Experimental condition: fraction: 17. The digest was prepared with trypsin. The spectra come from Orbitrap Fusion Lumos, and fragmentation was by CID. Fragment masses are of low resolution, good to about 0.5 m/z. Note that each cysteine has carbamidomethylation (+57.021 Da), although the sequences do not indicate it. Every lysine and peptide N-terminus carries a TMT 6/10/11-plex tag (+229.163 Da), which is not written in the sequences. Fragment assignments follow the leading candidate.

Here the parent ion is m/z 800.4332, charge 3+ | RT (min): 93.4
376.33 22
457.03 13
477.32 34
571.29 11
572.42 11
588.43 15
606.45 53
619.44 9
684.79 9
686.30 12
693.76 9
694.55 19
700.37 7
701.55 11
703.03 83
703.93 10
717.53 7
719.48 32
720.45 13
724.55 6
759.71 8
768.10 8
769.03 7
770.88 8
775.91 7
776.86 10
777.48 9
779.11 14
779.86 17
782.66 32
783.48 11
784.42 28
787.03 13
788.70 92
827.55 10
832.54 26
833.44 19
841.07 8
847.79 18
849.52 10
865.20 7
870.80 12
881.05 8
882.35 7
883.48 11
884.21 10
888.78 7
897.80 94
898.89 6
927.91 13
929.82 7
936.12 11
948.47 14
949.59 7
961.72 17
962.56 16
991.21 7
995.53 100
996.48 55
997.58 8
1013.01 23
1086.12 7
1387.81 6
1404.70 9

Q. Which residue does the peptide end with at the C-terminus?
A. Lysine, symbol K.

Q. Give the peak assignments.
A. y1 at 376.33, y2 at 477.32, y3 at 606.45, y6 at 948.47, y11 at 1404.70, y11(2+) at 703.03, y12(2+) at 784.42, y15(2+) at 927.91, b6 at 832.54, b7 at 995.53, b13(2+) at 776.86, b15(2+) at 897.80, b17(2+) at 1013.01, y3-H2O at 588.43, y11-NH3 at 1387.81, b12-H2O(2+) at 717.53, b13-H2O(2+) at 768.10, y4-H2O or b5-H2O at 701.55, y4 or b5 at 719.48, b14(2+) or y13(2+) at 841.07, y6 M+1 at 949.59, b7 M+1 at 996.48

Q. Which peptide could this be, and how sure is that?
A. FPASSLYPSGSQTQIETK
How sure: 0.99

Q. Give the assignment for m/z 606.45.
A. What appears at m/z 606.45 is y3, namely the last 3 residues (ETK), charge 1+.

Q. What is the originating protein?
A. Dystonin (DST, Q03001), residues 7124 to 7141.

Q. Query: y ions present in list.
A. y1, y2, y3, y6, y11, y12 and y15.

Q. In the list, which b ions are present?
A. b6, b7, b13, b15 and b17.